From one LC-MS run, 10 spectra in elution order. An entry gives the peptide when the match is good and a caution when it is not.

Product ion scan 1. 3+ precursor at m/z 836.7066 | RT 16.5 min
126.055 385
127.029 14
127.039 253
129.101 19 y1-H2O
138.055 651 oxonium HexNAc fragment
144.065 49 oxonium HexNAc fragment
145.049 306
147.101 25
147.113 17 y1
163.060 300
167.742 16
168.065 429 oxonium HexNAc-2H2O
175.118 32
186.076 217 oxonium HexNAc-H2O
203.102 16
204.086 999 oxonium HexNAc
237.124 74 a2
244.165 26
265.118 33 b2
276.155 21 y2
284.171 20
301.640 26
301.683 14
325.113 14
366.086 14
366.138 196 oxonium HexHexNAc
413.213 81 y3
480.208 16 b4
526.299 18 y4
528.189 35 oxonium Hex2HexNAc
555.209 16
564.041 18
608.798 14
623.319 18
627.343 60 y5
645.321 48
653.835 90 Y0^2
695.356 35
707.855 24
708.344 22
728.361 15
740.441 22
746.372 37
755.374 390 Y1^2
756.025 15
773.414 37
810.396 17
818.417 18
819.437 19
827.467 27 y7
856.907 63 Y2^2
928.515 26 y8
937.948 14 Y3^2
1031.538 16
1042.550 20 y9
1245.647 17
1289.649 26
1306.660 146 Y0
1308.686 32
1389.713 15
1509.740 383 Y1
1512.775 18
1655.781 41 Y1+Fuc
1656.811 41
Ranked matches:
1. TYN[Glycan:HexNAc2Hex4Fuc1]TSITIHEK selected as M+1, good, 90%
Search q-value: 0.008
Species: Mus musculus
Precursor neutral mass: 2507.098 Da (M+1 peak)

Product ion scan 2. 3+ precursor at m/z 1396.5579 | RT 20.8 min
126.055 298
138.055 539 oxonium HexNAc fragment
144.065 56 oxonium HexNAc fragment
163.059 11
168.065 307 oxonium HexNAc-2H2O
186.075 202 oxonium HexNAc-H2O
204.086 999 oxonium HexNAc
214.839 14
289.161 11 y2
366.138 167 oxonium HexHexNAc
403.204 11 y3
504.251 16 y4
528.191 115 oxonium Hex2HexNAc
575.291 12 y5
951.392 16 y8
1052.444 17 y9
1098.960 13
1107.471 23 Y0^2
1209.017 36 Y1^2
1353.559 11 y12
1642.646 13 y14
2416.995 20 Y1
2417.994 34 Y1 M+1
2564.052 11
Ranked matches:
1. LNSSGIC[Carbamidomethyl]ETAETSC[Carbamidomethyl]EATNNR carrying about 1972 Da of N-glycan of unsettled composition, taking the precursor as the M+2 isotope peak, good, 90%
Precursor neutral mass: 4186.652 Da

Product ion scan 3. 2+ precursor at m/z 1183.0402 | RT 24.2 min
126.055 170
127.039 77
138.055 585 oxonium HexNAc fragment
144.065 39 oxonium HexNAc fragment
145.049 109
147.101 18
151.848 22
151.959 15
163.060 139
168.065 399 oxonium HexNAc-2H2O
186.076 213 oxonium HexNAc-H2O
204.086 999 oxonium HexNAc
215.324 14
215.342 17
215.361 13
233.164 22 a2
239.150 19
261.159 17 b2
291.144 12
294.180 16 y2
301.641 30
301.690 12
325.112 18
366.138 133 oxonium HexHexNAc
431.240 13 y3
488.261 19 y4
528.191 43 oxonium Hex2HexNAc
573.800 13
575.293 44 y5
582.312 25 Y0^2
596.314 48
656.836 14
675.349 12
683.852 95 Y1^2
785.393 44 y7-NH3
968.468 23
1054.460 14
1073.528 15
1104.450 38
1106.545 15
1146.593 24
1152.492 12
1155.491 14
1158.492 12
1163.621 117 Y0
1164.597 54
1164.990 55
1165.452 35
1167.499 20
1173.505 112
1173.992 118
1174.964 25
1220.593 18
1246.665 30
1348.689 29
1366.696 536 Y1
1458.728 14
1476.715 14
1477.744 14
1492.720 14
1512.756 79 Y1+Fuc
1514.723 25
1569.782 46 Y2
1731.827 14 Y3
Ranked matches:
1. IFTNISGHFK, glycosylated (about 1200 Da of glycan, composition uncertain), taking the precursor as the M+1 isotope peak, good, 90%
Precursor neutral mass: 2364.066 Da

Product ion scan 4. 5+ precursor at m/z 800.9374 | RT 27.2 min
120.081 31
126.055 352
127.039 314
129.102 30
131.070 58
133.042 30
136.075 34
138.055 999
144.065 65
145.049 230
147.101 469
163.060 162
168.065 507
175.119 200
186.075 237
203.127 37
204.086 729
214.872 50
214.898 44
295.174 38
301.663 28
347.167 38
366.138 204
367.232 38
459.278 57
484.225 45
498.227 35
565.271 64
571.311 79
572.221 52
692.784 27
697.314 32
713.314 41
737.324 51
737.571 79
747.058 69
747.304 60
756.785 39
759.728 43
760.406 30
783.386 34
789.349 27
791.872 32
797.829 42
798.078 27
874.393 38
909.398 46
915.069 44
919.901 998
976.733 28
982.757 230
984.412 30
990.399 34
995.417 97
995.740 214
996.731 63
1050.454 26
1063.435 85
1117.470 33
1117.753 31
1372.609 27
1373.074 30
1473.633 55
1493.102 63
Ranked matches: unidentified
Precursor neutral mass: 3999.651 Da

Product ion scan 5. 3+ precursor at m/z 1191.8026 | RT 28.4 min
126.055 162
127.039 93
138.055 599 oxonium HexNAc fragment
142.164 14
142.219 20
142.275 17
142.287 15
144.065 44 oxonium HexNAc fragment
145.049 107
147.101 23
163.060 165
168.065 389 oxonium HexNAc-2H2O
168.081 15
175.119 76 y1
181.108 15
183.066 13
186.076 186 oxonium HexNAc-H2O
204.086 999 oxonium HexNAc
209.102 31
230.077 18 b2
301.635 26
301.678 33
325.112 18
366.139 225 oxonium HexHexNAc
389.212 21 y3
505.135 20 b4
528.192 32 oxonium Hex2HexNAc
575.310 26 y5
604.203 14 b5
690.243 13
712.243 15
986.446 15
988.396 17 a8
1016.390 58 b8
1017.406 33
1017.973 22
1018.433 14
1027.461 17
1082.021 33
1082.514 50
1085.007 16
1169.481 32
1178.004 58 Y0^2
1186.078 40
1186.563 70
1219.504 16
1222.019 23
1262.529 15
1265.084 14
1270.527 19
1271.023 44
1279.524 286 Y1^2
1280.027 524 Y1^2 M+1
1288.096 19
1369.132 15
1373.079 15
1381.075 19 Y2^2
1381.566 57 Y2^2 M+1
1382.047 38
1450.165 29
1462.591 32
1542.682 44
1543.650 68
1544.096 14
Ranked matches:
1. DNC[Carbamidomethyl]DVQFHPEN[Glycan:HexNAc2Hex5]C[Carbamidomethyl]TYSVVDR selected as M+2, good, 90%
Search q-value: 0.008
Species: Mus musculus
Precursor neutral mass: 3572.386 Da (M+2 peak)

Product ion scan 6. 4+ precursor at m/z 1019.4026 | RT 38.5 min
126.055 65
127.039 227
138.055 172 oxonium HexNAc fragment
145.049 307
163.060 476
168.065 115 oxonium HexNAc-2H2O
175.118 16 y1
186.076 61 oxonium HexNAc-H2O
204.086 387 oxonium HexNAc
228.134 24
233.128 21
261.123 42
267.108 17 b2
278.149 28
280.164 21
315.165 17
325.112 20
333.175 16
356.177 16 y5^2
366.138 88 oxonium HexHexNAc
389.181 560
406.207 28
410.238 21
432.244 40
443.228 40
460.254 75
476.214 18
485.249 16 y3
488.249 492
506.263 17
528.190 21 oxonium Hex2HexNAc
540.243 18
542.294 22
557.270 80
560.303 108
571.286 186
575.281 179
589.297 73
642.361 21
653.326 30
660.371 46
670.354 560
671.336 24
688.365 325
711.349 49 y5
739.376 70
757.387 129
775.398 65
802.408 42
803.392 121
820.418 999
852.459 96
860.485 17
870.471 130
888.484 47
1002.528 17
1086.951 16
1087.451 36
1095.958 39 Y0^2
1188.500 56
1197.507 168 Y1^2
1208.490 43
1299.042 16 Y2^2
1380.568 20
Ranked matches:
1. EHC[Carbamidomethyl]GVQNGSFGC[Carbamidomethyl]FPEYFR carrying about 1882 Da of N-glycan of unsettled composition, taking the precursor as the M+2 isotope peak, good, 90%
Precursor neutral mass: 4073.581 Da

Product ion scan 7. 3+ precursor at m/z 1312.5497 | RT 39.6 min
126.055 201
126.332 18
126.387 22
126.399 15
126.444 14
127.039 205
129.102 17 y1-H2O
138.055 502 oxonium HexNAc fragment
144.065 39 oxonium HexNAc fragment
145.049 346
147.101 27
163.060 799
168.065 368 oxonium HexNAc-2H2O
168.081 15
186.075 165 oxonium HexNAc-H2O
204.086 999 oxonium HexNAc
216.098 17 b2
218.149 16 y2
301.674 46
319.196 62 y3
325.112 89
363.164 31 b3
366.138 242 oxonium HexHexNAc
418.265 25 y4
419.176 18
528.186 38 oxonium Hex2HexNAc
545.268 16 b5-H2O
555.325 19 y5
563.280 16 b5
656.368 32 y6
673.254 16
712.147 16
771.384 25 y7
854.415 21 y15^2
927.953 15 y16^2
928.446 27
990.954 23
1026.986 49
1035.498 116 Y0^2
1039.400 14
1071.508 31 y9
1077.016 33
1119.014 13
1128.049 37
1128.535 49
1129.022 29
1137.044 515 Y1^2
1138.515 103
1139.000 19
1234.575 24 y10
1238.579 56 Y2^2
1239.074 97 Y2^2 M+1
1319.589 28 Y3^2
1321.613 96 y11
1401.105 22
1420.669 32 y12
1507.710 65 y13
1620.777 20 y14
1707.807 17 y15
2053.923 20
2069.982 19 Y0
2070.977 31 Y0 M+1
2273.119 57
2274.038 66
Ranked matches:
1. TN[Glycan:HexNAc2Hex9]FSLSVSYNWDTHVTAK selected as M+1, good, 90%
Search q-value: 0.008
Species: Mus musculus
Precursor neutral mass: 3934.627 Da (M+1 peak)

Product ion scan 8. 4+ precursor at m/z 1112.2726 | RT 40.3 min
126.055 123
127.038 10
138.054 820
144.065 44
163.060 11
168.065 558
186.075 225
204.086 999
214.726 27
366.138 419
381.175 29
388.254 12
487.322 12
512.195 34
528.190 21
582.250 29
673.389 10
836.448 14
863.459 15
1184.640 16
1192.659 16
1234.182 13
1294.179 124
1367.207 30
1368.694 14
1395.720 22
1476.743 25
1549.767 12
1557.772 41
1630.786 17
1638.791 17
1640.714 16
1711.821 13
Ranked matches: none found
Precursor neutral mass: 4445.061 Da

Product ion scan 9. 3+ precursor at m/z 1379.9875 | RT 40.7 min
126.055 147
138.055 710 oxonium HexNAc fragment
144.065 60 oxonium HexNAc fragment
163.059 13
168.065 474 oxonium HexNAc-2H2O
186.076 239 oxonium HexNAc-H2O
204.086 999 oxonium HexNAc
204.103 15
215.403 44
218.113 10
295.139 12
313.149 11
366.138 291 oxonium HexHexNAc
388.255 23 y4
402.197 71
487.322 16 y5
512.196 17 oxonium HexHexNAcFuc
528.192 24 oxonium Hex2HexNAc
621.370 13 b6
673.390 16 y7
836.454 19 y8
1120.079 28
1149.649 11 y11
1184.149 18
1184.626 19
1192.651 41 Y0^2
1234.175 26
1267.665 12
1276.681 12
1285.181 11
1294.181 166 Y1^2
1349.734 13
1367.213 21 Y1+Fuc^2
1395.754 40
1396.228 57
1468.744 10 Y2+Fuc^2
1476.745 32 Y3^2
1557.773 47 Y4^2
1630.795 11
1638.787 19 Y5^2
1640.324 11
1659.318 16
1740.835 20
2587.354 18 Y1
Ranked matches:
1. LVTVHAYNHTVSLIYGEVGLAK carrying about 1753 Da of N-glycan of unsettled composition, taking the precursor as the M+1 isotope peak, good, 90%
Precursor neutral mass: 4136.941 Da

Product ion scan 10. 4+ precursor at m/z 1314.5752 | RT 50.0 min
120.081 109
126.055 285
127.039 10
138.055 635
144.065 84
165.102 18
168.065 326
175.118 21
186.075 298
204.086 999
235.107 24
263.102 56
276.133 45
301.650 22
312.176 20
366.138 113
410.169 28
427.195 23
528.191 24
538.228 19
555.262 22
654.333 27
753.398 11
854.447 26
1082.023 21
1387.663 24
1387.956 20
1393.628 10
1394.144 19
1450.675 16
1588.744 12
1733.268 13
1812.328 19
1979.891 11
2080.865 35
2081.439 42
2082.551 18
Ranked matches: no peptide assigned
Precursor neutral mass: 5254.272 Da

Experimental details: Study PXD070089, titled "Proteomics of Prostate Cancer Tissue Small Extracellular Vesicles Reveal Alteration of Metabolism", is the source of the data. Derived from Mus musculus. The study compares the proteome of small extracellular vesicles isolated from orthotopic prostate tumours in nude mice with those from normal prostate tissue, to find metabolic changes linked to prostate cancer. Tumours came from implanted luciferase-labelled prostate cancer cells, and tissues were harvested after four weeks. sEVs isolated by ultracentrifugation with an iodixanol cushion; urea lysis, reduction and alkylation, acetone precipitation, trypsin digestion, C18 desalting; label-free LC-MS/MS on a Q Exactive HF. Recorded for this sample: material: prostate tissue small extracellular vesicles; extract: ultracentrifugation with iodixanol density cushion. The enzyme used for digestion was trypsin. Mass spectrometer Q Exactive HF, fragmentation HCD.